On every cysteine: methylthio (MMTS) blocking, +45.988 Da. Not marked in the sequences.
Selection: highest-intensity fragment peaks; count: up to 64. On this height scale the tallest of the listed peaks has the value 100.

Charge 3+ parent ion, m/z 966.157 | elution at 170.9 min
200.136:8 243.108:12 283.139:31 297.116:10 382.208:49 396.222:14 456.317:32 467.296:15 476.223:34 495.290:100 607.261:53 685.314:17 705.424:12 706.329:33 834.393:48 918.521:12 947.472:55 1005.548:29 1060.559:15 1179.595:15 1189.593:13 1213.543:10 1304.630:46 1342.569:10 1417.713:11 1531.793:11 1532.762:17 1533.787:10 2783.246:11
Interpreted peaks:
476.223 → y3 +WDR
607.261 → y4 +M
706.329 → y5 +V
834.393 → y6 +Q
947.472 → y7 +L
1060.559 → y8 +L
1189.593 → y9 +E
1304.630 → y10 +D
1417.713 → y11 +L
396.222 → b4
495.290 → b5 +V
705.424 → b7 +PI
1179.595 → b12
467.296 → a5
283.139 → int PNA
382.208 → int PNAV
Call: IPNAVPISSGQDWNLDELLQVMWDR (prob. 90%)
Modified residues: none
Theoretical neutral mass: 2895.4225 Da
Intensity explained: 74%
Bonds covered: 13 of 24
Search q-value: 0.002
Protein match: Ribosome-interacting GTPase 1 (RBG1, P39729)
Position in protein: 266-290
Organism: Saccharomyces cerevisiae

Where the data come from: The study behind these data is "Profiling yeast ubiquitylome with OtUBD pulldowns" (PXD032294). The biological source of the sample is Saccharomyces cerevisiae. Sample details: material: whole cell lysate, affinity pulldown eluate; medium: YPD; time: mid-exponential phase. The protein sample was treated with trypsin for digestion. Run on Q Exactive.